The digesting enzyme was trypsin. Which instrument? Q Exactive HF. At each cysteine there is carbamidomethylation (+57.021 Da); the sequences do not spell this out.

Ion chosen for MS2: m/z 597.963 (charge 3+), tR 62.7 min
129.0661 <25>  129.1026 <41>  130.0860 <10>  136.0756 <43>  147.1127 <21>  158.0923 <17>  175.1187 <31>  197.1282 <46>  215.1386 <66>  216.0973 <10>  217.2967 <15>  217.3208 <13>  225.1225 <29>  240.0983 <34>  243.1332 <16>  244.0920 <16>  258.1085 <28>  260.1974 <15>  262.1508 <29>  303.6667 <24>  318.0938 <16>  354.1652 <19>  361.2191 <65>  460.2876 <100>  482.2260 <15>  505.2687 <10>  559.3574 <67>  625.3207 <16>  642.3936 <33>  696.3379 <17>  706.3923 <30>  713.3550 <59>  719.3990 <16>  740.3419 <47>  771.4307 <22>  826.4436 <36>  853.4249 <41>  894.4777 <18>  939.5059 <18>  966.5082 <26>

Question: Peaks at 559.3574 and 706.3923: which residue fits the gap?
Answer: A residue mass of 147.0354, that of methionine (M) with oxidation, matches the observed gap of 147.0349.

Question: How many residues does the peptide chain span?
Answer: The peptide has 15 residues.

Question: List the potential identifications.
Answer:
- EIEQLTNEEM[Oxidation]VVVSR - very strong

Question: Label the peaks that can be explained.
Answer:
| m/z | ion |
|---|---|
| 460.2876 | y4 |
| 559.3574 | y5 |
| 215.1386 | a2 |
| 361.2191 | y3 |
| 240.0983 | EQ-H2O internal |
| 642.3936 | y6-CH4SO |
| 175.1187 | y1 |
| 706.3923 | y6 |
| 225.1225 | b2-H2O |
| 262.1508 | y2 |
| 258.1085 | EQ internal |
| 771.4307 | y7-CH4SO |
| 354.1652 | b3-H2O |
| 158.0923 | y1-NH3 |
| 243.1332 | b2 |
| 244.0920 | NE internal |
| 482.2260 | b4-H2O |
| 216.0973 | TN internal |

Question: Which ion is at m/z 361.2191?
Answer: The ion observed at m/z 361.2191 is y3. It represents the last 3 residues (VSR), charge 1+.

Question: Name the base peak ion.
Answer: The peak at m/z 460.2876 is y4: the last 4 residues (VVSR), charge 1+.

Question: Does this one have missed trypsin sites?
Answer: Zero.

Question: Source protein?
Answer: Phosphoenolpyruvate carboxylase (ppc, Q8DV10), residues 60 to 74.